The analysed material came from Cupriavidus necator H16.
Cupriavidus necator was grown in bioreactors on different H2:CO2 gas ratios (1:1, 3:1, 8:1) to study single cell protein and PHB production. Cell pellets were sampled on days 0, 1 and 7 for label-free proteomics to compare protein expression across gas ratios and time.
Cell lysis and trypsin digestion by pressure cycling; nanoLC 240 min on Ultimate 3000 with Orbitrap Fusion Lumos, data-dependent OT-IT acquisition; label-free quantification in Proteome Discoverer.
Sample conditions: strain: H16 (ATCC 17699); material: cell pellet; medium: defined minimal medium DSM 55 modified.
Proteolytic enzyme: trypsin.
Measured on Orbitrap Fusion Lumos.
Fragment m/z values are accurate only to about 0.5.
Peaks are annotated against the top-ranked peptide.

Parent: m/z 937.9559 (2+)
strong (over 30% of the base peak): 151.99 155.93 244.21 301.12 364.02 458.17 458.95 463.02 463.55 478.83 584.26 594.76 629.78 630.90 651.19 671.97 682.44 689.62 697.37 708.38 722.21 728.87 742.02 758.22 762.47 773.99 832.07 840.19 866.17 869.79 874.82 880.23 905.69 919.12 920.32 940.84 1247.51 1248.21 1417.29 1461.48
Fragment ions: 244.21 = y2 +PK, 301.12 = y3 +G, 1247.51 = y11, 458.17 = b4, 1461.48 = b13
Sequence: DVKDVADDDM(ox)ILDIGPK 0.90
PTMs: oxidation on M10 | Elemental formula: C79H131N19O31S | Matched intensity: 16% | Protein: Phosphoglycerate kinase, chromosomal (cbbKC, P50319) | Location: 299-315 | Organism: Cupriavidus necator | Measured neutral mass: 1873.897 Da | Order taken from the database: D1-D4, V5-A6, D7-D13, P16-K17